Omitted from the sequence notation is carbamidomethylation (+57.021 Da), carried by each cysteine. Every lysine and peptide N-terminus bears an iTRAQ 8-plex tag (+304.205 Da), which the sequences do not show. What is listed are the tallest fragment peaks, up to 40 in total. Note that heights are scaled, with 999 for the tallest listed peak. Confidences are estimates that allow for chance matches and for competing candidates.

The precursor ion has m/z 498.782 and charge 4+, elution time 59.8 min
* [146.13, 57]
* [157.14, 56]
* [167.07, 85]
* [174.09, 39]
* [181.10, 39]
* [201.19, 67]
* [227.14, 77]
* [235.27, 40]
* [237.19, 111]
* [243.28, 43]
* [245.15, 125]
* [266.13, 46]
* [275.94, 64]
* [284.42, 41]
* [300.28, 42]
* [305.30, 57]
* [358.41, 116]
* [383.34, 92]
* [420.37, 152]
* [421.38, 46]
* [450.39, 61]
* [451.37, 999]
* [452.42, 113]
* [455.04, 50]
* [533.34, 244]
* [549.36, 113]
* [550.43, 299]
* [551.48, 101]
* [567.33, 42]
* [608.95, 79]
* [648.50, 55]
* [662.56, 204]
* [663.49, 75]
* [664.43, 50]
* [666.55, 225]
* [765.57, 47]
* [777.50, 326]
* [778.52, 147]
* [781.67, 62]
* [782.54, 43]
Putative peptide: DLEDPGIDPSVVK
Confidence: very strong, 98%
Modifications: only the fixed ones; Calculated monoisotopic mass: 1991.1036 Da; Bonds covered: 6 of 12; Measured neutral mass: 1991.099 Da
Assignments: {"275.94": "y2++", "420.37": "b1", "421.38": "b1 iso1", "451.37": "y1", "452.42": "y1 iso1", "533.34": "b2", "550.43": "y2", "551.48": "y2 iso1", "662.56": "b3", "777.50": "b4", "778.52": "b4 iso1"}

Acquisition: The sample material stems from Rattus rattus. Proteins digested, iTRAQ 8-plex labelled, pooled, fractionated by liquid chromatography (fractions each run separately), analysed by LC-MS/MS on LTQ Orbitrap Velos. Recorded for this sample: material: INS-1E insulinoma cells; strain: INS-1E. Digestion of the proteins employed trypsin. Instrument used: LTQ Orbitrap Velos. Fragmentation used: CID. Fragments were measured at unit resolution, so match them within 0.5 m/z.